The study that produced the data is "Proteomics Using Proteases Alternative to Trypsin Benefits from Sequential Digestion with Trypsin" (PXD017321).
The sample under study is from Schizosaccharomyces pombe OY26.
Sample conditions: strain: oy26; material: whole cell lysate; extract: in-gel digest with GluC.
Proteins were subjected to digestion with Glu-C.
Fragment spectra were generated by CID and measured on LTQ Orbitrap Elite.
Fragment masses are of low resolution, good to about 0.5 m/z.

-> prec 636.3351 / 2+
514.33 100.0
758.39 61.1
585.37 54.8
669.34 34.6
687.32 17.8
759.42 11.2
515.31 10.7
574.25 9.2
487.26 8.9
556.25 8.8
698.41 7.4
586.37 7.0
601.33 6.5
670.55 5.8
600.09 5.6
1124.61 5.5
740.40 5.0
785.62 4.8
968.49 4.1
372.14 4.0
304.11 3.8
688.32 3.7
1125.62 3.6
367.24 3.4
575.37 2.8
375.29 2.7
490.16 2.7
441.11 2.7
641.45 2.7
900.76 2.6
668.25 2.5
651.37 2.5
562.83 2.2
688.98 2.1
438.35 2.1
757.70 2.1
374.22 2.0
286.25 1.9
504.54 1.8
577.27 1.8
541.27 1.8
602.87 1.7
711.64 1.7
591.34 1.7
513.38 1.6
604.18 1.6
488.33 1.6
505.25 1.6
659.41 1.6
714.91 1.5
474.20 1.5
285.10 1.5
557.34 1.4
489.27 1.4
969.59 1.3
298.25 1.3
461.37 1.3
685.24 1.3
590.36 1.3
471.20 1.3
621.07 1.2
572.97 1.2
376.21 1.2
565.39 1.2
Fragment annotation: y_2+ (304.11); y_4+ (514.33); y_5+ (585.37); y_6+ (698.41); b_3+ (372.14); b_4+ (487.26); b_5+ (574.25); b_6+ (687.32); b_7+ (758.39); b_9+ (968.49); b_10+ (1124.61); b_10++ (562.83); b_5-H2O+ (556.25); b_6-H2O+ (669.34); b_7-H2O+ (740.40); b_4+ isotope (488.33); y_4+ isotope (515.31); b_5-H2O+ isotope (557.34); b_5+ isotope (575.37); y_5+ isotope (586.37); b_6+ isotope (688.32); b_7+ isotope (759.42); b_9+ isotope (969.59); b_10+ isotope (1125.62)
Candidates: {"[-17.0265]-QFLDSIAPLRE": "99%"}
Theoretical neutral mass: 1270.6558 Da; Precursor error: -0.1 ppm; Bond coverage: 7 of 10; Protein: Mannose-6-phosphate isomerase (pmi40, O43014); Position in protein: 148-158; Order not fixed by the main ion series: Q1-L3, P8-L9